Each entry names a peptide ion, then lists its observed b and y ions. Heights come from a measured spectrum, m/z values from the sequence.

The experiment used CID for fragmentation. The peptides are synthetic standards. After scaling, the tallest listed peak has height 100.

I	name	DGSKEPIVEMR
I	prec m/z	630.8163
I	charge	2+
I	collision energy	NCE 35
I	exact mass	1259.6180
mass	RelativeIntensity	annotation
260.088	2	b3
306.159	17	y2
307.643	2	b6++
372.707	2	y6++
388.183	6	b4
413.719	3	b8++
435.202	6	y3
501.276	11	y8++
517.225	26	b5
534.270	5	y4
543.760	1	b10++
544.792	8	y9++
573.303	58	y10++
614.278	4	b6
647.354	2	y5
727.362	2	b7
744.407	100	y6
826.430	4	b8
873.450	42	y7
955.473	13	b9
1001.545	3	y8
1086.514	3	b10
END

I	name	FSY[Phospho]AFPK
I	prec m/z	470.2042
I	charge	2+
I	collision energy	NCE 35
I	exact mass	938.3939
mass	RelativeIntensity	annotation
147.113	3	y1
235.108	23	b2
244.166	40	y2
391.234	13	y3
462.271	17	y4
478.137	4	b3
549.174	17	b4
696.243	15	b5
705.301	100	y5
792.333	69	y6
793.296	20	b6
END

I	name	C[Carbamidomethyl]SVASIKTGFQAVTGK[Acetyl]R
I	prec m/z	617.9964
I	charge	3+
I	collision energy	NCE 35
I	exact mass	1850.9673
mass	RelativeIntensity	annotation
248.070	6	b2
301.685	2	y5++
337.203	1	y6++
345.224	3	y2
347.138	17	b3
373.697	2	b7++
401.233	5	y7++
402.246	31	y3
418.175	9	b4
452.731	1	b9++
474.767	3	y8++
503.294	53	y4
505.208	9	b5
526.266	4	b10++
553.801	9	y10++
590.295	30	b11++
602.362	36	y5
625.814	9	b12++
673.399	25	y6
674.391	32	y12++
675.348	23	b13++
717.907	64	y13++
725.872	21	b14++
746.387	5	b7
753.425	100	y14++
754.382	19	b15++
801.458	5	y7
802.960	23	y15++
839.435	3	b16++
846.476	5	y16++
847.434	5	b8
904.456	4	b9
948.526	2	y8
1005.548	3	y9
1051.524	4	b10
1106.595	3	y10
END

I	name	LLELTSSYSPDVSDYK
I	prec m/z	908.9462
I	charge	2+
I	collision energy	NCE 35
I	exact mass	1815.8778
mass	RelativeIntensity	annotation
310.176	13	y2
356.218	10	b3
425.203	7	y3
469.302	6	b4
512.235	38	y4
570.350	11	b5
611.304	15	y5
657.382	8	b6
726.330	22	y6
731.341	2	y13++
744.414	10	b7
795.862	7	y14++
823.383	100	y7
852.404	2	y15++
910.415	2	y8
994.509	20	b9
1073.479	69	y9
1160.511	47	y10
1206.589	3	b11
1247.543	59	y11
1305.657	16	b12
1348.590	37	y12
1392.689	2	b13
1461.674	10	y13
1507.716	6	b14
1590.717	3	y14
1670.780	3	b15
END

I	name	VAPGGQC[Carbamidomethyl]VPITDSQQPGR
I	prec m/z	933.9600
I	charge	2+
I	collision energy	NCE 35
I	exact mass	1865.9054
mass	RelativeIntensity	annotation
329.193	3	y3
599.315	3	y11++
670.298	1	b7
672.342	4	y6
769.366	11	b8
787.369	1	y7
848.907	100	y16++
884.426	2	y17++
888.417	3	y8
979.503	2	b10
1098.554	22	y10
1195.578	1	b12
1197.622	2	y11
1357.653	1	y12
1538.727	4	b15
END

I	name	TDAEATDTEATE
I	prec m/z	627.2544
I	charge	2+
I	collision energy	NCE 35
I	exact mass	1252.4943
mass	RelativeIntensity	annotation
217.082	31	b2
249.108	23	y2
288.119	30	b3
417.162	76	b4
449.188	2	y4
488.199	100	b5
550.235	60	y5
589.246	78	b6
665.262	56	y6
704.273	54	b7
766.310	80	y7
805.321	3	b8
837.347	54	y8
934.364	1	b9
966.390	10	y9
1005.401	69	b10
1037.427	11	y10
END

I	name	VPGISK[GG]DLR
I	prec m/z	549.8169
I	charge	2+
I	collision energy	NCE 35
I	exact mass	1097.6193
mass	RelativeIntensity	annotation
175.119	2	y1
197.128	2	b2
254.150	2	b3
288.203	56	y2
367.234	6	b4
403.230	2	y3
451.756	6	y7++
454.266	1	b5
500.283	100	y8++
645.368	3	y4
696.404	1	b6
732.400	19	y5
811.431	40	b7
845.484	2	y6
902.505	12	y7
924.515	2	b8
999.558	2	y8
END

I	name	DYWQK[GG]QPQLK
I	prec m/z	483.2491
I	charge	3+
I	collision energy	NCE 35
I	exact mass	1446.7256
mass	RelativeIntensity	annotation
147.113	2	y1
243.158	8	y4++
260.197	6	y2
279.098	18	b2
307.187	1	y5++
388.255	3	y3
418.190	19	b5++
428.256	21	y6++
465.177	40	b3
485.308	2	y4
492.285	5	y7++
530.746	1	b7++
585.325	100	y8++
593.235	9	b4
594.775	4	b8++
613.367	12	y5
651.317	5	b9++
666.857	5	y9++
835.373	2	b5
855.505	1	y6
END

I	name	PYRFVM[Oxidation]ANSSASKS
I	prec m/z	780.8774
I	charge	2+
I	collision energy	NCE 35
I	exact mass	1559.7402
mass	RelativeIntensity	annotation
321.177	10	y3
417.224	10	b3
479.246	10	y5
541.758	5	b9++
564.293	5	b4
566.278	10	y6
620.793	10	b11++
650.819	10	y12++
663.361	29	b5
664.309	29	b12++
680.321	10	y7
728.356	100	b13++
732.351	5	y13++
751.358	14	y8
810.397	19	b6
881.434	14	b7
898.393	10	y9
995.477	19	b8
1082.509	14	b9
1144.530	5	y11
1169.541	14	b10
1240.578	57	b11
1327.610	43	b12
END

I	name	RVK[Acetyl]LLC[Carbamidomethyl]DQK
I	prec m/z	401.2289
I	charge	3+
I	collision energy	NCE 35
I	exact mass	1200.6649
mass	RelativeIntensity	annotation
128.592	5	b2++
147.113	5	y1
213.645	11	b3++
256.177	10	b2
270.187	19	b4++
275.171	20	y2
275.618	9	y4++
326.729	62	b5++
332.160	21	y5++
388.702	18	y6++
390.198	36	y3
406.744	2	b6++
426.282	24	b3
464.258	4	b7++
473.755	1	y7++
523.289	2	y8++
528.287	4	b8++
539.366	75	b4
550.229	100	y4
652.450	12	b5
663.313	19	y5
776.397	3	y6
END

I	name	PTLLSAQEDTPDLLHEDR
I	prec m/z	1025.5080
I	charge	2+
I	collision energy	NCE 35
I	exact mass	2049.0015
mass	RelativeIntensity	annotation
290.146	2	y2
312.192	3	b3
419.188	6	y3
425.276	6	b4
512.308	5	b5
548.275	2	y9++
556.247	38	y4
583.345	4	b6
605.789	2	y10++
669.331	22	y5
670.310	3	y11++
711.404	9	b7
734.339	2	y12++
769.858	2	y13++
782.416	41	y6
813.374	13	y14++
816.417	2	b15++
840.446	16	b8
869.916	10	y15++
897.442	9	y7
926.458	18	y16++
938.452	6	b17++
955.473	50	b9
976.982	9	y17++
994.495	100	y8
1056.521	18	b10
1095.543	93	y9
1153.573	3	b11
1210.570	41	y10
1268.600	18	b12
1339.612	36	y11
1381.685	8	b13
1467.671	20	y12
1494.769	15	b14
1538.708	21	y13
1625.740	35	y14
1631.828	14	b15
1738.824	5	y15
1760.870	9	b16
1875.897	11	b17
END

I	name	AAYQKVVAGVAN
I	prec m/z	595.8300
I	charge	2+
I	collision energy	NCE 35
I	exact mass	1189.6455
mass	RelativeIntensity	annotation
204.098	27	y2
303.166	4	y3
306.145	3	b3
360.188	38	y4
416.240	1	b8++
431.225	72	y5
434.203	9	b4
443.261	2	y9++
444.751	13	b9++
494.285	49	b10++
524.793	45	y10++
530.293	100	y6
560.311	10	y11++
562.298	14	b5
629.362	13	y7
661.367	21	b6
757.457	16	y8
760.435	84	b7
831.472	81	b8
885.515	8	y9
888.494	17	b9
987.562	92	b10
1048.579	2	y10
1058.599	27	b11
END

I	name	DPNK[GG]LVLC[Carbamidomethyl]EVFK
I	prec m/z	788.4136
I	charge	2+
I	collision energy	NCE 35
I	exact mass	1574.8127
mass	RelativeIntensity	annotation
294.181	3	y2
393.250	2	y3
522.292	3	y4
569.268	9	b4
625.352	5	y9++
682.352	42	b5
730.900	100	y11++
781.420	5	b6
795.407	14	y6
894.504	22	b7
1007.559	17	y8
1054.535	2	b8
1183.578	2	b9
1249.697	4	y9
1282.646	4	b10
1429.714	2	b11
END